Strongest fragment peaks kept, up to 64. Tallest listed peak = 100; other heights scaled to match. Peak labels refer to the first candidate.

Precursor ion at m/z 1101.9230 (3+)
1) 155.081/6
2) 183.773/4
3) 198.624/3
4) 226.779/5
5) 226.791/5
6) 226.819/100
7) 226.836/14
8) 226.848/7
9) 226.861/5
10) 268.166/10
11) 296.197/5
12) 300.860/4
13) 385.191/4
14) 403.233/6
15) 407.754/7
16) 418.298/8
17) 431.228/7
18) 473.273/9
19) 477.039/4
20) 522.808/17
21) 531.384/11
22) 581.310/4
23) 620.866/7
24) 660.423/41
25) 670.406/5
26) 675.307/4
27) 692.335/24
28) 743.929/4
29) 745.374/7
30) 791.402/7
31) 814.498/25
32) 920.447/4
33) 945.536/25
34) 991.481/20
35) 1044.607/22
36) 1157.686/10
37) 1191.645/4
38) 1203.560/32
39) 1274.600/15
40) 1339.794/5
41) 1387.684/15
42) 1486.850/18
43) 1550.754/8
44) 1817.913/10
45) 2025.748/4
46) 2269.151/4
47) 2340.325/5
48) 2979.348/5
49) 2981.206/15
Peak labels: y5 692.335, y6 +V 791.402, y7 +E 920.447, y8 +A 991.481, y10 +PD 1203.560, y11 +A 1274.600, y12 +I 1387.684, y13 +Y 1550.754, y16 +PGL 1817.913, b1 +(tmtpro)-I 418.298, b2 +L 531.384, b3 +E 660.423, b5 +PG 814.498, b6 +M 945.536, b7 +V 1044.607, b8 +L 1157.686, b11 +TVE 1486.850, y5-NH3 675.307, b10-H2O 1339.794, int(PG) 155.081, int(PGL) 268.166, int(PGMV) 385.191, int(PGLY) 431.228
Ranked matches: {"(tmtpro)-ILEPGMVLTVEPGLYIAPDAEVPEQYR": "almost certain, 99%"}
Formula: C145[13C]7H240N32[15N]2O45S | Monoisotopic mass: 3302.7433 Da | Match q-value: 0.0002 | Order not shown by the fragments: P4-G5, T9-E11, P12-L14, P18-D19, P23-R27

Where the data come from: Proteins were subjected to digestion with trypsin. Spectra were acquired on Orbitrap Fusion Lumos.